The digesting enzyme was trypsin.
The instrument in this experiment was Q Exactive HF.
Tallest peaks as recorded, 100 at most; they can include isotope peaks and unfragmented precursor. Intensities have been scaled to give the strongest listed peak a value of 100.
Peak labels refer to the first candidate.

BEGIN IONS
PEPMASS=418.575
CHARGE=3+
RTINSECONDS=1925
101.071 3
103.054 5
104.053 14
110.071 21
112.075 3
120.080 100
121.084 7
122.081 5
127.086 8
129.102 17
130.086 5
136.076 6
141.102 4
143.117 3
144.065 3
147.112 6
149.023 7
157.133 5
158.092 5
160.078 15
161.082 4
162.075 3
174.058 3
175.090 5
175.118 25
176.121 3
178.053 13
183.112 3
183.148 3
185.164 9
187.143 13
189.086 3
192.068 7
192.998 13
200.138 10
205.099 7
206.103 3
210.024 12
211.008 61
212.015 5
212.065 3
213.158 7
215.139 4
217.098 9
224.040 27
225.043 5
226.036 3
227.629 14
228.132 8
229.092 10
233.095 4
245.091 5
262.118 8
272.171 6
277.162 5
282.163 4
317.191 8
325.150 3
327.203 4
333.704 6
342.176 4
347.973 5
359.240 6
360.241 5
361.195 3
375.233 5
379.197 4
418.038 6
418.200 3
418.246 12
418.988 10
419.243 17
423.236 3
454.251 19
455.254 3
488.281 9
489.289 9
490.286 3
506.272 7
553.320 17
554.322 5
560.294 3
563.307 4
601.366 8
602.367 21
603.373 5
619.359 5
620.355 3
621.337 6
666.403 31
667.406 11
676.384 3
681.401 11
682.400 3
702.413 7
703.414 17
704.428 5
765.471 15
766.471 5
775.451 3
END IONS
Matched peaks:
m/z 175.12: y1
m/z 317.19: y3
m/z 454.25: y4
m/z 227.63: y4(2+)
m/z 553.32: y5
m/z 277.16: y5(2+)
m/z 666.40: y6
m/z 333.70: y6(2+)
m/z 765.47: y7
m/z 262.12: b2
m/z 158.09: y1-NH3
m/z 245.09: b2-NH3
m/z 327.20: internal NLV
m/z 342.18: internal NNL
m/z 110.07: immonium H
m/z 120.08: immonium F
m/z 121.08: immonium F 13C
m/z 176.12: y1 13C
m/z 228.13: y4(2+) 13C
m/z 455.25: y4 13C
m/z 554.32: y5 13C
m/z 667.41: y6 13C
m/z 766.47: y7 13C
Putative peptide: FNNLVLVHAAR (very strong)
Formula: C57H92N18O14; Monoisotopic mass: 1252.7040 Da; Share of listed intensity explained: 36%; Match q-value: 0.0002